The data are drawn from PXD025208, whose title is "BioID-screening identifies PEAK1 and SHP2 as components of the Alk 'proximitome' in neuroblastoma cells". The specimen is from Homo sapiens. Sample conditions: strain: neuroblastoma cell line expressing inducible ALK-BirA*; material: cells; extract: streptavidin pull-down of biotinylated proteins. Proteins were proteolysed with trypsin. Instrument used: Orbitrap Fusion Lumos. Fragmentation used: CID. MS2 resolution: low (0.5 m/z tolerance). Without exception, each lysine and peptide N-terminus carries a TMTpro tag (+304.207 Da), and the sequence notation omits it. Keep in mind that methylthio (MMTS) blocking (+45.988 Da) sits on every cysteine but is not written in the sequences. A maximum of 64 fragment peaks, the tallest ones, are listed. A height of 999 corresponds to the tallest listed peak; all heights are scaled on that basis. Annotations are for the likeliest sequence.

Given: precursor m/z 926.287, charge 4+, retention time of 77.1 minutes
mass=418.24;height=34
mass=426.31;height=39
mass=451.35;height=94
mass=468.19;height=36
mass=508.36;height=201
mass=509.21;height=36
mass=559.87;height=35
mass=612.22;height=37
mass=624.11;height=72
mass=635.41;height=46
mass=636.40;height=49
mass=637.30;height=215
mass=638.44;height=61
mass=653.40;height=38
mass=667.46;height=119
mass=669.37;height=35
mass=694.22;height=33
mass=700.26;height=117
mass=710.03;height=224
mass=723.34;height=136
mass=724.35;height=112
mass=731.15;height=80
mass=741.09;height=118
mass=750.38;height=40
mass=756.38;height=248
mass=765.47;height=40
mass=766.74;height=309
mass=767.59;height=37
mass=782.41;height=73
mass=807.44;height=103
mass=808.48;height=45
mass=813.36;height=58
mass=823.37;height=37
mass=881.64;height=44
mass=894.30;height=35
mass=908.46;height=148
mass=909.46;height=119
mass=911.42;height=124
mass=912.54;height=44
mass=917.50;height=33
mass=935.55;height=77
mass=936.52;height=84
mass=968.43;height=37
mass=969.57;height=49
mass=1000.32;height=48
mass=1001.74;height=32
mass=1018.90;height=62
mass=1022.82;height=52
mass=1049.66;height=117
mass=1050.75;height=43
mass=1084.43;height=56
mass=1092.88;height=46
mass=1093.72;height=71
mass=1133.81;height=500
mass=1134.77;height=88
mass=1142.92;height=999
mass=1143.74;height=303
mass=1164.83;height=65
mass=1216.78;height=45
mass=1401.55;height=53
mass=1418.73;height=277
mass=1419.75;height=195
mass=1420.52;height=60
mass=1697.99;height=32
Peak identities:
451.35 y1 +K
508.36 y2 +G
637.30 y3 +E
750.38 y4 +L
807.44 y5 +G
936.52 y6 +E
1418.73 y11
710.03 y11++
426.31 b3++ +GGK
559.87 b6++ +PGL
731.15 b9++ +TIQ
766.74 b10++ +A
935.55 b13++ +PQL
1000.32 b14++ +E
1142.92 b17++ +VSV
1133.81 b17-H2O++
908.46 y15-NH3++ or y15-H2O++
1049.66 y7 or b15++
509.21 y2 isotope
638.44 y3 isotope
808.48 y5 isotope
1419.75 y11 isotope
Putative peptide: GGKPGLTIQAPQLEVSVPSANIEGLEGK (almost certain, 99%)
Chemical formula: C146[13C]21H280N36[15N]6O50; Cleavages seen: 13 of 27; From protein: Neuroblast differentiation-associated protein AHNAK (AHNAK, Q09666); Organism: Homo sapiens; Residues the ladder does not order: G1-K3, P4-L6, T7-Q9, P11-L13, V15-V17, P18-I22